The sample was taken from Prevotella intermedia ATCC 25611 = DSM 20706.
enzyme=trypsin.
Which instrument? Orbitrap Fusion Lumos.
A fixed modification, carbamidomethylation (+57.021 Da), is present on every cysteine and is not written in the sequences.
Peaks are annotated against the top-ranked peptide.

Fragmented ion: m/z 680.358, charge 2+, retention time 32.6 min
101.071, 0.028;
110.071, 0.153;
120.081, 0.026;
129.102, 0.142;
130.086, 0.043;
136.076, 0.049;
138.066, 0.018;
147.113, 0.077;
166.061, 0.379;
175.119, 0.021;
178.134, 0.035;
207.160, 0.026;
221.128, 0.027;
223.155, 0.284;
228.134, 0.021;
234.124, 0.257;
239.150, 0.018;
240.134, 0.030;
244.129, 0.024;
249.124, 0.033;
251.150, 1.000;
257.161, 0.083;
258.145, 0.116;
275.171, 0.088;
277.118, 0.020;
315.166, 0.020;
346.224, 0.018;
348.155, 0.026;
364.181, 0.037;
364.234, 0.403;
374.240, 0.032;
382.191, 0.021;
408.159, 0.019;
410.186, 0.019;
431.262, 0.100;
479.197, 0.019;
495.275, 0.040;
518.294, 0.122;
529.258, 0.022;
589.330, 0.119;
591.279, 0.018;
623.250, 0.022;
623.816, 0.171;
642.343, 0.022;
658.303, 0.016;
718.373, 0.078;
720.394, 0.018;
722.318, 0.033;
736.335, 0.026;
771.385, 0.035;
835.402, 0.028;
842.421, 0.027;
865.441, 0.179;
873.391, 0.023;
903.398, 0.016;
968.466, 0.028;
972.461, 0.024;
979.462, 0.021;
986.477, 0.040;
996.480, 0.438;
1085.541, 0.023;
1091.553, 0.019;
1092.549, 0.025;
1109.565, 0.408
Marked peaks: 147.11 [y1]; 275.17 [y2]; 374.24 [y3]; 431.26 [y4]; 518.29 [y5]; 589.33 [y6]; 718.37 [y7]; 865.44 [y8]; 996.48 [y9]; 1109.57 [y10]; 623.82 [y11++]; 251.15 [b2]; 364.23 [b3]; 495.28 [b4]; 642.34 [b5]; 771.39 [b6]; 842.42 [b7]; 986.48 [b9]; 1085.54 [b10]; 129.10 [y1-H2O]; 130.09 [y1-NH3]; 257.16 [y2-H2O]; 258.15 [y2-NH3]; 979.46 [y9-NH3]; 1091.55 [y10-H2O]; 1092.55 [y10-NH3]; 346.22 [b3-H2O]; 968.47 [b9-H2O]; 223.16 [a2]; 228.13 [internal-VQ]; 244.13 [internal-SGV]; 249.12 [internal-FE-CO]; 277.12 [internal-FE]; 315.17 [internal-ASGV]; 348.16 [internal-FEA]; 382.19 [internal-HIM]; 408.16 [internal-MFE]; 479.20 [internal-MFEA]; 529.26 [internal-HIMF]; 101.07 [Imm-Q]; 110.07 [Imm-H]; 120.08 [Imm-F]
Call: IHIMFEASGVQK (99%)
Mods: none
Elemental formula: C61H98N16O17S
Matched intensity: 80%
Bonds covered: 11 of 11
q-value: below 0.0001